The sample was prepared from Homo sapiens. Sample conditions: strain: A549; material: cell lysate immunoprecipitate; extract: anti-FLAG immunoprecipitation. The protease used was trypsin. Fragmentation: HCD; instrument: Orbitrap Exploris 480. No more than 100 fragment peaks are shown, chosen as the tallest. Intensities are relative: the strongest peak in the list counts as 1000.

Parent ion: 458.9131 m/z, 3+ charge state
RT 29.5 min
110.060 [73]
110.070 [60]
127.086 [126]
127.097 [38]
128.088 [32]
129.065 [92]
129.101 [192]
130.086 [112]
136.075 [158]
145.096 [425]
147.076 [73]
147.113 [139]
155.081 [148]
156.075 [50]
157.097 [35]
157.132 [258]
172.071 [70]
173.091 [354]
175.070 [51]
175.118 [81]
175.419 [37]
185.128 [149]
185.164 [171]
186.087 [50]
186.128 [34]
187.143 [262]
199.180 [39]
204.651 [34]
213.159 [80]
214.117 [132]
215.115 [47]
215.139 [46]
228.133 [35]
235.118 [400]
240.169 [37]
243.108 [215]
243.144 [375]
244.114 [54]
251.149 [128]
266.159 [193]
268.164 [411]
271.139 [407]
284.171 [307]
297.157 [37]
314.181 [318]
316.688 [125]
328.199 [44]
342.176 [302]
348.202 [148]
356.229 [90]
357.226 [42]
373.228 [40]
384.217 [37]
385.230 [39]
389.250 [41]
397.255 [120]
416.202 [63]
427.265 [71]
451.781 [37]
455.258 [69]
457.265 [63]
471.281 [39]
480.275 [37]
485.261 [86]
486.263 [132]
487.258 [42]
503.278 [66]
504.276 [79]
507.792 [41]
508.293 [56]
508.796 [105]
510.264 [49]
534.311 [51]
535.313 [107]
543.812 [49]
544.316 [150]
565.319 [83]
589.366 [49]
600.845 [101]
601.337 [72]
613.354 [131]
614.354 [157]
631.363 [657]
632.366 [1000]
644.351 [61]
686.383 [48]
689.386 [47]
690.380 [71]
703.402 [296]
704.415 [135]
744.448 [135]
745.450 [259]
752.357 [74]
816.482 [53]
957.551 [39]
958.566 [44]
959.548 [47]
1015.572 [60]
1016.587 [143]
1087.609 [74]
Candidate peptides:
#1 SEAERLGKTIDR (good, 95%)
PTMs: none | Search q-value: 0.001 | Taxon: Homo sapiens | Precursor neutral mass: 1373.717 Da
Ion assignments:
y1+ 175.118
y5++ 316.688
y8-NH3++ 471.281
y4-H2O+ 486.263
y4-NH3+ 487.258
y4+ 504.276
y9-H2O++ 535.313
y9++ 544.316
y5-H2O+ 614.354
y5+ 632.366
y11++ 644.351
y6+ 689.386
y8+ 958.566
y9+ 1087.609